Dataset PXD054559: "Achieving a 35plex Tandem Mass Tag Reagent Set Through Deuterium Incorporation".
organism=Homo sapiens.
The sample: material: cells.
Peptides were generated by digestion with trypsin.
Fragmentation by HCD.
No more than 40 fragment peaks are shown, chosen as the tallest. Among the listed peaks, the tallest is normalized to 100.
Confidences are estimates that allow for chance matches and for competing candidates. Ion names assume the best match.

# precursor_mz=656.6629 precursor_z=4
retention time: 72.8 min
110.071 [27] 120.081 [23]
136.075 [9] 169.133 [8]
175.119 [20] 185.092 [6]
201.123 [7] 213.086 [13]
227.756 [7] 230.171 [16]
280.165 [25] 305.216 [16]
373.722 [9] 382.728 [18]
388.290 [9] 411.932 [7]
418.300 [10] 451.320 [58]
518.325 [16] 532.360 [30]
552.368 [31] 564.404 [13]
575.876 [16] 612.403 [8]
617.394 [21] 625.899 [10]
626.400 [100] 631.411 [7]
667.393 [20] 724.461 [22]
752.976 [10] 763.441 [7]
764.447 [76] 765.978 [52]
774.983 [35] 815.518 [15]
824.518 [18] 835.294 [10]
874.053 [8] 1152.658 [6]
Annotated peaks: y1 +K(+304.21) (451.320) | y2 +T (552.368) | y3 +D (667.393) | y4 +P (764.447) | y4++ (382.728) | b3 +(+304.21)-GVG (518.325) | b4 +I (631.411) | b5++ +K(+304.21) (532.360) | b6++ +S (575.876) | b7++ +T (626.400) | b9++ +PV (724.461) | b10++ +T (774.983) | b11++ +V (824.518) | b12++ +V (874.053) | y4-H2O++ (373.722) | b7-H2O++ (617.394) | b10-H2O++ (765.978) | b11-H2O++ (815.518) | internal-PD-CO (185.092) | internal-VT (201.123) | internal-PD (213.086) | whole tag (305.216)
Ranked matches:
- (+304.21)-GVGIK(+304.21)STPVTVVLPDTK(+304.21) [0.99]
Molecular formula: C101[13C]21H210N22[15N]6O33; Calculated monoisotopic mass: 2622.6142 Da; Bonds covered: 13 of 16; Taxon: Homo sapiens; Residues whose order the peaks leave open: G1-G3, P8-V9